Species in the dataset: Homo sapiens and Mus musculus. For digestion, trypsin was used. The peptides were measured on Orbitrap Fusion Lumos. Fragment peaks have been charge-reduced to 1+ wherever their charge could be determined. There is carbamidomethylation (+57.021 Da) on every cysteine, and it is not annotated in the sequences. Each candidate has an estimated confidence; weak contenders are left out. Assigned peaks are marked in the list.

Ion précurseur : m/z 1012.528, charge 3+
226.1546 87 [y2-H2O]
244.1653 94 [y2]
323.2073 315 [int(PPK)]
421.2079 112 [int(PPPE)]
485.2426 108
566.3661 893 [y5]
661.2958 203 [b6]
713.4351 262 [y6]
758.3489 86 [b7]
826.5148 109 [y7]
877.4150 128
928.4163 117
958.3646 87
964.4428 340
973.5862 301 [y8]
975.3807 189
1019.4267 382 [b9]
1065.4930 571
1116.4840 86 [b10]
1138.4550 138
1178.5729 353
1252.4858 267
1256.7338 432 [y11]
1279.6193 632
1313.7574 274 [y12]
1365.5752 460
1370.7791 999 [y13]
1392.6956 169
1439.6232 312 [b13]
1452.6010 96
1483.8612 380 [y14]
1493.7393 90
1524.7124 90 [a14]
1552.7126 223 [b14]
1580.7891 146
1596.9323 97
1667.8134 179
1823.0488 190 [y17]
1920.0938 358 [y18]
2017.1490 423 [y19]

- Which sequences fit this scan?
  1. PSTCSKPTCPPPELLGGPSVFIFPPKPK [99%]

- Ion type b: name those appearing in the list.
  b6, b7, b9, b10, b13 and b14.

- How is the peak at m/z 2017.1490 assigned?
  The ion y19 gives the peak at m/z 2017.1490; it corresponds to the last 19 residues (PPPELLGGPSVFIFPPKPK), charge 1+.